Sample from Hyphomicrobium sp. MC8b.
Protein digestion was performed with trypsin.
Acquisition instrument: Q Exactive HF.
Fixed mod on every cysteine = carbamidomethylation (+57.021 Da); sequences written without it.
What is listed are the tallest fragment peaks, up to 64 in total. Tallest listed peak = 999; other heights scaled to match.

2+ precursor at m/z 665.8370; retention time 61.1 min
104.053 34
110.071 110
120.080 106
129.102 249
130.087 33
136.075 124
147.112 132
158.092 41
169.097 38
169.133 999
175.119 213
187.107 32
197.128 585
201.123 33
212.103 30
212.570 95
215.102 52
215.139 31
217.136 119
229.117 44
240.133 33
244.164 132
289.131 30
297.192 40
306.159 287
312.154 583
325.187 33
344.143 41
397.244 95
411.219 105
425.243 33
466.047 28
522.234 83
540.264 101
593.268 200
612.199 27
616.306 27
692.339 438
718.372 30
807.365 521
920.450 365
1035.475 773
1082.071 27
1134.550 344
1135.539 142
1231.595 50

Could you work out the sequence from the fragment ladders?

The precursor, m/z 665.8370 with charge state 2+, has neutral mass 1329.659 Da.

y series | from C-terminus | start H2O + H+ (19.018):
y1 175.119: +156.101 = R
y2 306.159: +131.040 = M
y4 522.234: +216.075 = a gap that fits D + T, or E + S (order open)
y5 593.268: +71.034 = A
y6 692.339: +99.071 = V
y7 807.365: +115.026 = D
y8 920.450: +113.085 = L/I
y9 1035.475: +115.025 = D
y10 1134.550: +99.075 = V
y11 1231.595: +97.045 = P
Taking the last y ion from MH+ leaves 99.07 = V

b-ion ladder, read starting at the N-terminus, from a single proton (1.007):
b2 197.128: +196.121 = a gap that fits P + V (order open)
b4 411.219: +214.091 = a gap that fits D + V (order open)

What the steps support is VPVDLDVA[216.075]MR; they leave the rest open. L is written for L/I.

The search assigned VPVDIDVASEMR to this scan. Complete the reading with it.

- SE: calculated 216.075, observed 216.075
The peptide's calculated mass is 1329.660 Da.

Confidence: firm
Peak labels:
104.053  imm M
158.092  y1-NH3
169.133  a2
175.119  y1
187.107  int. VD-CO
197.128  b2
201.123  int. DI-CO
215.102  int. VD
229.117  int. DI
289.131  y2-NH3
306.159  y2
312.154  int. PVD
344.143  int. DID
411.219  b4
522.234  y4
540.264  int. PVDID
593.268  y5
616.306  y11 2+
692.339  y6
807.365  y7
920.450  y8
1035.475  y9
1134.550  y10
1231.595  y11